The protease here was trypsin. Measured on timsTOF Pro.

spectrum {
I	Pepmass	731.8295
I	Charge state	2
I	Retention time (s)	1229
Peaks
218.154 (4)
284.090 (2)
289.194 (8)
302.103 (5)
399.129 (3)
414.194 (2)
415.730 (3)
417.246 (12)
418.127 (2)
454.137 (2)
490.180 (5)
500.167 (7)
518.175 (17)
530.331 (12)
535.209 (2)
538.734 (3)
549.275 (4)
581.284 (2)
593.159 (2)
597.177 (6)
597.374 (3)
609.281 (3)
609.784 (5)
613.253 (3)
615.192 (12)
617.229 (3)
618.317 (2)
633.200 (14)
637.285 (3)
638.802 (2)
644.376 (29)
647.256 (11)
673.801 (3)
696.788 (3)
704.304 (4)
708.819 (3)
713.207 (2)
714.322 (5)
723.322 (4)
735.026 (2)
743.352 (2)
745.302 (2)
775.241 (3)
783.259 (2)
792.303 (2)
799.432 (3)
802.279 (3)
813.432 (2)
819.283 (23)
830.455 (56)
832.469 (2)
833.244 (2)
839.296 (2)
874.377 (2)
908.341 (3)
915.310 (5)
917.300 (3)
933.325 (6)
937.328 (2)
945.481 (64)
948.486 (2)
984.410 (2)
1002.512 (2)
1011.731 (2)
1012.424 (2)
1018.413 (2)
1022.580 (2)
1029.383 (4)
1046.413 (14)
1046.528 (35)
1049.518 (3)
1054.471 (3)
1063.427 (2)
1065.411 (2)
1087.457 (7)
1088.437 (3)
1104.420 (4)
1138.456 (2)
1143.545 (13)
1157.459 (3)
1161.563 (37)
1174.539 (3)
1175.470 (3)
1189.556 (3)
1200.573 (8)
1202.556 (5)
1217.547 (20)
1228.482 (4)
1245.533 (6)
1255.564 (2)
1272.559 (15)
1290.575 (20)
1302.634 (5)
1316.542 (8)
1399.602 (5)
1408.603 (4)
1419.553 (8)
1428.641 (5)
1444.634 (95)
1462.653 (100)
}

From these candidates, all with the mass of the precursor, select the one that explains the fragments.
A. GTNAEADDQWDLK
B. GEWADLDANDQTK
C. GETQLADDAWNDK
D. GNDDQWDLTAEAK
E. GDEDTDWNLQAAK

Option E. Matching the b and y ions to the spectrum gives 2 for A, 2 for B, 3 for C, 2 for D and 17 for E.

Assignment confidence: firm, 99%
Peak labels: y(2) +AK = 218.154, y(4) +QA = 417.246, y(5) +L = 530.331, y(6) +N = 644.376, y(7) +W = 830.455, y(7)++ = 415.730, y(8) +D = 945.481, y(9) +T = 1046.528, y(10) +D = 1161.563, y(10)++ = 581.284, b(3) +GDE = 302.103, b(5) +DT = 518.175, b(6) +D = 633.200, b(7) +W = 819.283, b(8) +N = 933.325, b(9) +L = 1046.413, b(12) +QAA = 1316.542, y(7)-NH3 = 813.432, y(10)-H2O = 1143.545, y(11)-NH3++ = 637.285, b(3)-H2O = 284.090, b(5)-H2O = 500.167, b(6)-H2O = 615.192, b(8)-H2O = 915.310, b(9)-NH3 = 1029.383, b(10)-NH3 = 1157.459, b(11)-NH3 = 1228.482, a(5) = 490.180, a(9) = 1018.413, precursor-NH3++ = 723.322, precursor = 1462.653